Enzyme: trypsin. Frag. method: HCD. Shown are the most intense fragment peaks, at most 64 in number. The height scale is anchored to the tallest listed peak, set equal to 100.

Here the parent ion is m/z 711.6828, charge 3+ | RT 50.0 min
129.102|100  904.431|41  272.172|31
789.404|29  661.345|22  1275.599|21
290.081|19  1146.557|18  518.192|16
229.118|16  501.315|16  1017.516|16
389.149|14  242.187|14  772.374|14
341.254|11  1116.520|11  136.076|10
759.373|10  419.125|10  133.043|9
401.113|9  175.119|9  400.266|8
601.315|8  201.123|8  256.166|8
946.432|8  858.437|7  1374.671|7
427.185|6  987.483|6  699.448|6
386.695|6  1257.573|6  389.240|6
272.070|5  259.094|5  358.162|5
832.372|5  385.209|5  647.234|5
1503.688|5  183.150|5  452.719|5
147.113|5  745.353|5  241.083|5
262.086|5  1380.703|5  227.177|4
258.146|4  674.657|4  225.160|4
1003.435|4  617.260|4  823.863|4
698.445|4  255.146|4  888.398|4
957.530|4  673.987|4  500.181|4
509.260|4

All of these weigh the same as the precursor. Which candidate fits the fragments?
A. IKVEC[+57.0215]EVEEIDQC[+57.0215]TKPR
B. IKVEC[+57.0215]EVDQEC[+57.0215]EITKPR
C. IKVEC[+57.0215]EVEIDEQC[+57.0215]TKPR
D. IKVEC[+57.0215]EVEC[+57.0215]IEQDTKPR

IKVEC[+57.0215]EVEEIDQC[+57.0215]TKPR, option A. Counting the matched b and y ions gives 21 for A, 13 for B, 17 for C and 15 for D.

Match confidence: 0.99
Annotated peaks:
- 175.119: y1
- 272.172: y2
- 400.266: y3
- 501.315: y4
- 661.345: y5
- 789.404: y6
- 904.431: y7
- 452.719: y7++
- 1017.516: y8
- 509.260: y8++
- 1146.557: y9
- 1275.599: y10
- 1374.671: y11
- 832.372: y13++
- 946.432: y15++
- 673.987: y16+++
- 242.187: b2
- 341.254: b3
- 759.373: b6
- 858.437: b7
- 987.483: b8
- 1116.520: b9
- 255.146: y2-NH3
- 772.374: y6-NH3
- 386.695: y6-NH3++
- 823.863: y13-NH3++
- 225.160: b2-NH3
- 201.123: int(VE-CO)
- 229.118: int(VE)
- 241.083: int(EE-H2O)
- 259.094: int(EE)
- 262.086: int(C[+57.0215]T)
- 272.070: int(EC[+57.0215]-H2O)
- 290.081: int(EC[+57.0215])
- 358.162: int(EVE)
- 389.149: int(VEC[+57.0215])
- 401.113: int(EC[+57.0215]E-H2O)
- 419.125: int(EC[+57.0215]E)
- 518.192: int(VEC[+57.0215]E)
- 133.043: Imm-C(cam)